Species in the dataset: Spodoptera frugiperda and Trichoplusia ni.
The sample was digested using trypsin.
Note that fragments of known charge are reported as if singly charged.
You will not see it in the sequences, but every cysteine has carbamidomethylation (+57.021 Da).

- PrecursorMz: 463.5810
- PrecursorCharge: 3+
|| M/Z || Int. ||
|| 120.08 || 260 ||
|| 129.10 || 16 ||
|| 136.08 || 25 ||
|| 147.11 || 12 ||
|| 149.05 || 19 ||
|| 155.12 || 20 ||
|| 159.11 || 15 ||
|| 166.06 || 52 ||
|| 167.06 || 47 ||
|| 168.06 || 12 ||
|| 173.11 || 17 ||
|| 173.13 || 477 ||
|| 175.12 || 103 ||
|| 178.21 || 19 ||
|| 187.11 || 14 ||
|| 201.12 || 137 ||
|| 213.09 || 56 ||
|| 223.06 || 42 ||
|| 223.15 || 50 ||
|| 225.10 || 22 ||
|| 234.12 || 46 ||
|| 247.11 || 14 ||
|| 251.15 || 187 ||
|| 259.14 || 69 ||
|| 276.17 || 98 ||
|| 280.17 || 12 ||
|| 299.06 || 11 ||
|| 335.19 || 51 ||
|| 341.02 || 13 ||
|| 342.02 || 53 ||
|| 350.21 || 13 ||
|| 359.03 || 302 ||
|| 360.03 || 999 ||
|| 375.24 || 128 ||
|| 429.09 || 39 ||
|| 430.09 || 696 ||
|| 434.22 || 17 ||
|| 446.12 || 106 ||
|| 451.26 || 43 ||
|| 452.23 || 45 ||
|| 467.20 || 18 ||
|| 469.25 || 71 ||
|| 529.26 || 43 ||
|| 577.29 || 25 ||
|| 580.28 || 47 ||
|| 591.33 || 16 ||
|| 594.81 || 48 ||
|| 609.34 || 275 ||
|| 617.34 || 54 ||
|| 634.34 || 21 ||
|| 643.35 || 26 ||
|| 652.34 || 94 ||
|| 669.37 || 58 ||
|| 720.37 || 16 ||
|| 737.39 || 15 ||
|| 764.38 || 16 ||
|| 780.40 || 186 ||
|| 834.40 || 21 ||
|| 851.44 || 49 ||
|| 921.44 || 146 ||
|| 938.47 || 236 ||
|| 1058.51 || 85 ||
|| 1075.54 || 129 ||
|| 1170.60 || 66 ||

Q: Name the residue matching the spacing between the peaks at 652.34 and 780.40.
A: That is a gap of 128.06, so it matches glutamine (Q) (residue mass 128.06).

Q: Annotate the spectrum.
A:
| m/z | ion |
|---|---|
| 175.12 | y1 +R |
| 276.17 | y2 +T |
| 375.24 | y3 +V |
| 609.34 | y5 +FS |
| 737.39 | y6 +Q |
| 851.44 | y7 +N |
| 938.47 | y8 +S |
| 1075.54 | y9 +H |
| 594.81 | y10++ +L |
| 201.12 | b2 +TV |
| 451.26 | b4 +LH |
| 652.34 | b6 +SN |
| 780.40 | b7 +Q |
| 259.14 | y2-NH3 |
| 591.33 | y5-H2O |
| 720.37 | y6-NH3 |
| 921.44 | y8-NH3 |
| 1058.51 | y9-NH3 |
| 529.26 | y9-H2O++ |
| 1170.60 | y10-H2O |
| 634.34 | b6-H2O |
| 173.13 | a2 |
| 159.11 | int(SV-CO) |
| 187.11 | int(SV) |
| 223.15 | int(LH-CO) |
| 225.10 | int(HS) |
| 251.15 | int(LH) |
| 452.23 | int(LHSN) |
| 467.20 | int(HSNQ) |
| 120.08 | immonium F |

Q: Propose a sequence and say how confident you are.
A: TVLHSNQFSVTR, high, 99%

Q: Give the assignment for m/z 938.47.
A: At m/z 938.47: y8, corresponding to the last 8 residues (SNQFSVTR), charge 1+.